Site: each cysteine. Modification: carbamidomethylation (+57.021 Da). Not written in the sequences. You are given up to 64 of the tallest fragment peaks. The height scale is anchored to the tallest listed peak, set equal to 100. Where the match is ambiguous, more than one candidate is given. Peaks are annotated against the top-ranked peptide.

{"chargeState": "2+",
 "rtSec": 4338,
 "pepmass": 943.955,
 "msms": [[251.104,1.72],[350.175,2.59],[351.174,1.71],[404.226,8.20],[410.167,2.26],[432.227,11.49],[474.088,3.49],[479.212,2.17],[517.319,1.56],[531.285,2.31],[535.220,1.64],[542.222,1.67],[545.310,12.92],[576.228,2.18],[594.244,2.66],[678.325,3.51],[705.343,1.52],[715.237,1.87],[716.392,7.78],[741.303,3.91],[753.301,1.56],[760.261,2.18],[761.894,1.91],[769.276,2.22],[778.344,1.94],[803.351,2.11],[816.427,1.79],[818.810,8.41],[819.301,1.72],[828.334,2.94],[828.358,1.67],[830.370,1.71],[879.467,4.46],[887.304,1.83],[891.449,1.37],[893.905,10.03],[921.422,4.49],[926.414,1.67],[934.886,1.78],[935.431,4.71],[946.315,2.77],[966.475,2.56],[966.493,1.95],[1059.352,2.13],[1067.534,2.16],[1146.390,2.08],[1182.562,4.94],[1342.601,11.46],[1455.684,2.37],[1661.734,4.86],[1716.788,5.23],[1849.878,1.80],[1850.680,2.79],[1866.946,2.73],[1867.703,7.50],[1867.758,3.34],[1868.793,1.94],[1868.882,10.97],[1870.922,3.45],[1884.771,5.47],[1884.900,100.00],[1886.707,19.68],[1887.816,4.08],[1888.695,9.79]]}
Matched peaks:
716.39 y6+
879.47 y7+
966.49 y8+
1067.53 y9+
1182.56 y10+
1342.60 y11+
1455.68 y12+
1716.79 y14+
432.23 b4+
545.31 b5+
705.34 b6+
921.42 b8+
803.35 b7-NH3+
517.32 a5+
935.43 precursor-NH3++
Ranking:
* GLNFICDTSYNDQVLK (prob. 0.99)
PTMs: only the fixed ones
Theoretical neutral mass: 1885.8880 Da
Protein: Phage protein (A0A6M4B7D8)
Protein positions: 152-167
Neutral mass: 1885.895 Da
Cleavage: one end was not made by the enzyme

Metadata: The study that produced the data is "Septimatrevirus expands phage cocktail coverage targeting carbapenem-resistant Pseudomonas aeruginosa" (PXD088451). The peptides result from digestion with trypsin. These spectra were measured on timsTOF HT.